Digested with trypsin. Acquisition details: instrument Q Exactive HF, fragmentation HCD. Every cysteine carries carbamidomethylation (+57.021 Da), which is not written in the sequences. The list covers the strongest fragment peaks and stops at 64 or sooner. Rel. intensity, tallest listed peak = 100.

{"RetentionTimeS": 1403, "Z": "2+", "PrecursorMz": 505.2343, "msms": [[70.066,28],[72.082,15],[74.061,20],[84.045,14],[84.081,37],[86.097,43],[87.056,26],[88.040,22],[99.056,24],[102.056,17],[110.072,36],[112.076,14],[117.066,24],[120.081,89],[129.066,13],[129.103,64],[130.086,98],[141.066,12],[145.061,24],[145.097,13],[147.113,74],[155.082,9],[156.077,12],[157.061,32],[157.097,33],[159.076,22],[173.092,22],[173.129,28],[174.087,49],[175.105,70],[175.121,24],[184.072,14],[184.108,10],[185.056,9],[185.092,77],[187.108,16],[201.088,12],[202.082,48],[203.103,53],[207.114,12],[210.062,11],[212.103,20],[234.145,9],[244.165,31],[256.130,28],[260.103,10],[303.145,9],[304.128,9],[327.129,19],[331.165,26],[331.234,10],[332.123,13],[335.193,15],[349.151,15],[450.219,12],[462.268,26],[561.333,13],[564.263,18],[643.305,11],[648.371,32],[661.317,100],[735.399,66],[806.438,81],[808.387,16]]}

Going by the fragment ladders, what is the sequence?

From precursor m/z 505.2343 and charge 2+, the neutral mass comes to 1008.454 Da.

y series, reading in from the C-terminus, initial value water plus a proton (19.018):
y1 147.113: +128.095 = K
y2 234.145: +87.032 = S
y3 335.193: +101.048 = T
y4 450.219: +115.026 = D
y5 564.263: +114.044 = N
y6 661.317: +97.054 = P
y7 808.387: +147.070 = F
Step from the last y ion to MH+: 201.07 = possibly N + S (order not shown)

b series, N-terminal residue first, counted from a proton (1.007):
b2 202.082: +201.075 = possibly N + S (order not shown)
b3 349.151: +147.069 = F

Together the steps give {201.075}FPNDTSK, with each open stretch written as its mass.

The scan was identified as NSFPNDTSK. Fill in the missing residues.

NS weighs 201.075, for the gap of 201.075.
Its calculated mass is 1008.451 Da, and the precursor gives 1008.454.

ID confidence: confident, 99%
Fragment ions: 147.11 y1+, 234.15 y2+, 335.19 y3+, 450.22 y4+, 564.26 y5+, 661.32 y6+, 331.17 y6++, 808.39 y7+, 202.08 b2+, 349.15 b3+, 129.10 y1-H2O+, 130.09 y1-NH3+, 643.31 y6-H2O+, 184.07 b2-H2O+, 185.06 b2-NH3+, 332.12 b3-NH3+, 87.06 a1+, 174.09 a2+, 327.13 internal PND, 70.07 P immonium, 74.06 T immonium, 84.08 K-NH3 immonium, 88.04 D immonium, 120.08 F immonium
Probably co-isolated: TTASSVSTVR (2+, m/z 504.77): 175.12 y1+, 203.10 b2+, 462.27 y4+, 561.33 y5+, 648.37 y6+, 735.40 y7+, 806.44 y8+